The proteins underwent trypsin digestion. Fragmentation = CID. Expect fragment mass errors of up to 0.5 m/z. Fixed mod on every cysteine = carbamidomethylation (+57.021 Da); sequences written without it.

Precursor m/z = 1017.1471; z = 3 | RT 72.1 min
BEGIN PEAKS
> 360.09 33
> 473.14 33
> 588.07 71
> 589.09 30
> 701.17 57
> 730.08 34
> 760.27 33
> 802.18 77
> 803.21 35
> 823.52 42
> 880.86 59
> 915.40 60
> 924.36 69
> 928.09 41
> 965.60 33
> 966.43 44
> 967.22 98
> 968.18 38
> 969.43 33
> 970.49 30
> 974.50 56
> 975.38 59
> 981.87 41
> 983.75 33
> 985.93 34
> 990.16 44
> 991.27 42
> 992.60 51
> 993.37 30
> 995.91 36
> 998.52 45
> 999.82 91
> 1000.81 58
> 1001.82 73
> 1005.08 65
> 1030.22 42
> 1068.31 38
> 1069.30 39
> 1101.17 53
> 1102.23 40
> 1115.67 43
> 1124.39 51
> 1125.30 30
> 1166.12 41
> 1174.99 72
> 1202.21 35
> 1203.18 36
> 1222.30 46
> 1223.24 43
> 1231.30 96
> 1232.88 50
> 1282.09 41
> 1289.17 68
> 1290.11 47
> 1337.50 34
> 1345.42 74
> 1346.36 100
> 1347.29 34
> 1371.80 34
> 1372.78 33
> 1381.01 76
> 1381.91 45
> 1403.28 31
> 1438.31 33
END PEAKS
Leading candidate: M[Oxidation]VAHGPSFCDITWGAGGSTADLTLDIANR, 0.99
Mods: oxidation on M1 | Formula: C130H201N37O44S2 | Monoisotopic mass: 3048.4070 Da | Explained intensity: 39% | Bond coverage: 14 of 28 | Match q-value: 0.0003 | Stretches of unproven order: M1-D10, I11-A15, T19-A20
Assignments: 360.09 = y3 | 473.14 = y4 | 588.07 = y5 | 701.17 = y6 | 802.18 = y7 | 915.40 = y8 | 1030.22 = y9 | 1202.21 = y11 | 1346.36 = y13 | 966.43 = y19²⁺ | 823.52 = b15²⁺ | 880.86 = b17²⁺ | 924.36 = b18²⁺ | 1124.39 = b22²⁺ | 1174.99 = b23²⁺ | 1345.42 = b26²⁺ | 1381.01 = b27²⁺ | 1438.31 = b28²⁺ | 1231.30 = b11 or b24²⁺ | 589.09 = y5 isotope | 803.21 = y7 isotope | 1347.29 = y13 isotope